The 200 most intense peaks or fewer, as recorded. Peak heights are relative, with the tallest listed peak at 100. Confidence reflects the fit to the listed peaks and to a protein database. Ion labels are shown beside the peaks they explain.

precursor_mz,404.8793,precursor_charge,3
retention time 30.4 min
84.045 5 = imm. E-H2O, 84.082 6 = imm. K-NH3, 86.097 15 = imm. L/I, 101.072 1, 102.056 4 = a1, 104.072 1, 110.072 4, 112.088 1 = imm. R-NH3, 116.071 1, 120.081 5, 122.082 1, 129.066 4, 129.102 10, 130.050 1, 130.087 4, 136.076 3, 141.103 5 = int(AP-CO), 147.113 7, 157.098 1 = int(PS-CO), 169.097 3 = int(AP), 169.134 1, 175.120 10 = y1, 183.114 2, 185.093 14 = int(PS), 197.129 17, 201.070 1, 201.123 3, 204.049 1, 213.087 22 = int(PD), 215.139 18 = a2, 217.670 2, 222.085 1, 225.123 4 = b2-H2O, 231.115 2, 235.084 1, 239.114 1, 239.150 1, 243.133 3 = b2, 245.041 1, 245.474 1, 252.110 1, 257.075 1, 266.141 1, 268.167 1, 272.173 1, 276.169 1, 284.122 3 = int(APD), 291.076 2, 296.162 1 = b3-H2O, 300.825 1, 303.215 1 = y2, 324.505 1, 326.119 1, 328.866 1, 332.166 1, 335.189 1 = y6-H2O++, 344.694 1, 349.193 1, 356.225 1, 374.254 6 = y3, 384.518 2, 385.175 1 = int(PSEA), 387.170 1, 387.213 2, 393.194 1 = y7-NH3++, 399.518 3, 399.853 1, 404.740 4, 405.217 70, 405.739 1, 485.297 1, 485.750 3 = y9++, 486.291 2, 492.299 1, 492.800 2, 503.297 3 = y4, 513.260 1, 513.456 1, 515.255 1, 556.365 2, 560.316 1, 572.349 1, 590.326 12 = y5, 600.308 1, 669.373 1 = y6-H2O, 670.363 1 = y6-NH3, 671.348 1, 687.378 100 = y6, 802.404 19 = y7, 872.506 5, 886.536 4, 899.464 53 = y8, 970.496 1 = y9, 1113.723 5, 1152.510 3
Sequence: EIAPDPSEAKR, 99%
Modifications: none
Calculated monoisotopic mass: 1211.6146 Da
Precursor mass error: +1.2 ppm
Share of listed intensity explained: 62%
Bond coverage: 9 of 10
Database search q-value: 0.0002
Protein's organism: Homo sapiens

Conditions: Derived from Homo sapiens. The sample: extract: MHC class I immunoprecipitated peptides. The peptides went into the measurement without being digested by a protease. The measurements were made on orbitrap.